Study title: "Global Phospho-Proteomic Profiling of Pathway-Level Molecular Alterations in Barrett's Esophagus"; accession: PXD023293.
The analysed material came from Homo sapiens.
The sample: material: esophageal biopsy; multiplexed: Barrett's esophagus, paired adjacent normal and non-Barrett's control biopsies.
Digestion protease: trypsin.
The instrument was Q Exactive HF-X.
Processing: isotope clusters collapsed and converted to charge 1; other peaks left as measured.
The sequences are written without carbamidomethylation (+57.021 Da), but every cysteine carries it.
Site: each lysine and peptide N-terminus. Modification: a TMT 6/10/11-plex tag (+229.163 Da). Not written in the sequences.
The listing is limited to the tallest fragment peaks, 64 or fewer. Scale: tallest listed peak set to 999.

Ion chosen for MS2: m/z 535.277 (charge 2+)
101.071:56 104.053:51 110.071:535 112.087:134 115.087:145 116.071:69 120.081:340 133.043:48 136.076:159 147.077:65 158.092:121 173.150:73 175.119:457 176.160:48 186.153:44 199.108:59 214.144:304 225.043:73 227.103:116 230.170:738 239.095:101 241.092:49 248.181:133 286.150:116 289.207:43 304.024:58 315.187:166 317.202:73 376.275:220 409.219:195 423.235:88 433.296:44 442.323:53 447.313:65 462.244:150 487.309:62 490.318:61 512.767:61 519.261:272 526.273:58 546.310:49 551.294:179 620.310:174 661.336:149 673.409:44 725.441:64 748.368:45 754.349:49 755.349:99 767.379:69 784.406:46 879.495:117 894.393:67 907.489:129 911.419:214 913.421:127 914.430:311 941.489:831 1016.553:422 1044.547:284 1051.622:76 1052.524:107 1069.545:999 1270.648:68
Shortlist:
* SSDTFRQ (35%)
Measured neutral mass: 1068.539 Da
Assigned peaks:
mz,ion
1069.545,parent
230.170,whole tag
120.081,Imm-F
519.261,b3
551.294,y4
620.310,b4
462.244,b6++
112.087,Imm-R-NH3
286.150,y2-NH3
317.202,b1
767.379,b5
147.077,y1
526.273,parent-H2O++
101.071,Imm-Q
289.207,a1